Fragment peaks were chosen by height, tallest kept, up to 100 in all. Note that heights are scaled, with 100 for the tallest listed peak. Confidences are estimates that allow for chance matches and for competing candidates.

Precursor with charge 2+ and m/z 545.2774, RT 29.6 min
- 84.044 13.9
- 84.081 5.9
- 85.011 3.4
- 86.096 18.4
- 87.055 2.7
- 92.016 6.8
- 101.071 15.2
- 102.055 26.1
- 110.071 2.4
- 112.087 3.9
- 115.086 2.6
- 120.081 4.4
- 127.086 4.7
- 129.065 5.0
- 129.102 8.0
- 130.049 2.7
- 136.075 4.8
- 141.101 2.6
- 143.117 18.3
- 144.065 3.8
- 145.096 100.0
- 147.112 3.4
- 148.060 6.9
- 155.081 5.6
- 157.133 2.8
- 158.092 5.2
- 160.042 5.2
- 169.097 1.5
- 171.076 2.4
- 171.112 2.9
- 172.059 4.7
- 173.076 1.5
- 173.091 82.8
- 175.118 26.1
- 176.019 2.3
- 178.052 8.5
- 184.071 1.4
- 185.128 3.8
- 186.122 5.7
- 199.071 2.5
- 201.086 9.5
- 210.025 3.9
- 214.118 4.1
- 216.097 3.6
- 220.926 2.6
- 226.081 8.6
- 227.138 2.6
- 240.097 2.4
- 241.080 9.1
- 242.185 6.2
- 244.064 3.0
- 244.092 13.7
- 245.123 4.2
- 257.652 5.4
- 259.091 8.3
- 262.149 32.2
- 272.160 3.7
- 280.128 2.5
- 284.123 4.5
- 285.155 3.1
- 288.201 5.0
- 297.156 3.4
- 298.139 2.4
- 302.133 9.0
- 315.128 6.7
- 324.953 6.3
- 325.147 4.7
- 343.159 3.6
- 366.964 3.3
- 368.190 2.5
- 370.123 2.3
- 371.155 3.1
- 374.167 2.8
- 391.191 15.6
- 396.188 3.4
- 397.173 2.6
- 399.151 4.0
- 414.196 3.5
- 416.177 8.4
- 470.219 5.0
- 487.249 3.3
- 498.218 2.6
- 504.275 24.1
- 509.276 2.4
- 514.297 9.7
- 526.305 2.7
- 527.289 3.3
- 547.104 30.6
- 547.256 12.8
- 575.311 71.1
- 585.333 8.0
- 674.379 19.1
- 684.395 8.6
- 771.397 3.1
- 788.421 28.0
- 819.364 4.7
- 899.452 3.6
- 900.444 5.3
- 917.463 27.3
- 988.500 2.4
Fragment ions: E-H2O immonium at 84.044, L/I immonium at 86.096, N immonium at 87.055, E immonium at 102.055, R-NH3 immonium at 112.087, int VA-CO at 143.117, a2 at 145.096, b2-H2O at 155.081, int AI-CO at 157.133, y1-NH3 at 158.092, int VA at 171.112, b2 at 173.091, y1 at 175.118, int AI at 185.128, int NV-CO at 186.122, int AE at 201.086, int NV at 214.118, int EN-CO at 216.097, int EN-H2O at 226.081, int EN at 244.092, y2-NH3 at 245.123, y2 at 262.149, b3-H2O at 284.123, int NVA at 285.155, b3 at 302.133, int AEN at 315.128, int ENV-H2O at 325.147, int ENV at 343.159, y3-NH3 at 374.167, y3 at 391.191, b4-NH3 at 399.151, int AENV at 414.196, b4 at 416.177, y4-NH3 at 487.249, b5-NH3 at 498.218, y4 at 504.275, y5 at 575.311, y6 at 674.379, y7-NH3 at 771.397, y7 at 788.421, y8-H2O at 899.452, y8-NH3 at 900.444, y8 at 917.463, y9 at 988.500
Interpretation: TAENVAIESR [very high, 99%]
Error: -5.5 ppm | Explained intensity: 70% | Bond coverage: 9 of 9 | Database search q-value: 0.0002 | Measured neutral mass: 1088.540 Da | Stretches of unproven order: none

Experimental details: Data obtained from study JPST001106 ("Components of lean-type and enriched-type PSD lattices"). Experimental condition: organism: Rattus norvegicus. enzyme=trypsin. Mass spectrometer: Q Exactive. Fragmentation method: HCD.